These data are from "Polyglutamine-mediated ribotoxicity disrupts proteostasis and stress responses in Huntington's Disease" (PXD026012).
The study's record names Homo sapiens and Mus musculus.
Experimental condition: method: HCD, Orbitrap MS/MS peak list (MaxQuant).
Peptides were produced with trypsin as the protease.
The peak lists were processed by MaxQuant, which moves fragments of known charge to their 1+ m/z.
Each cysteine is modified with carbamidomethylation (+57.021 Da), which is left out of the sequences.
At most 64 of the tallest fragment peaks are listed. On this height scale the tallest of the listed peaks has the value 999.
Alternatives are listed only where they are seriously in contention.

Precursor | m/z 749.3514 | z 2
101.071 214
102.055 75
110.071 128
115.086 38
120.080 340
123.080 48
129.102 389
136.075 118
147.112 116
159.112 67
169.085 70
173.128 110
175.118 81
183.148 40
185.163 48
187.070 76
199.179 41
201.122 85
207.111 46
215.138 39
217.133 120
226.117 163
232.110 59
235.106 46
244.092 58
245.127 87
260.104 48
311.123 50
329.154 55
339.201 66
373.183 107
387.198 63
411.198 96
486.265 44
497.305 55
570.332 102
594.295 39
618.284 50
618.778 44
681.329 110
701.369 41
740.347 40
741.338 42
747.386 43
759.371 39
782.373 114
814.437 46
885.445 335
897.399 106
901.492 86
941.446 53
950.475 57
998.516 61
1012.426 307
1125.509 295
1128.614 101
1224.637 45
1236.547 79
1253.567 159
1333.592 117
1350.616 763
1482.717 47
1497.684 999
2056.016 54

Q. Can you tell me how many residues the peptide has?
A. Residue count: 13.

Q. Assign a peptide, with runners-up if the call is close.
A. FPQLDDTSFANSR (confident, 99%)

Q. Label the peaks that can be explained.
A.
mz,ion
101.071,immonium Q
120.080,immonium F
175.118,y1
217.133,a2
245.127,b2
339.201,int(PQL)
373.183,b3
486.265,b4
594.295,y5
618.284,y11-H2O(2+)
618.778,y11-NH3(2+)
681.329,y6
740.347,prec-H2O(2+)
782.373,y7
897.399,y8
1012.426,y9
1125.509,y10
1236.547,b11
1253.567,y11
1333.592,y12-NH3
1350.616,y12
1497.684,prec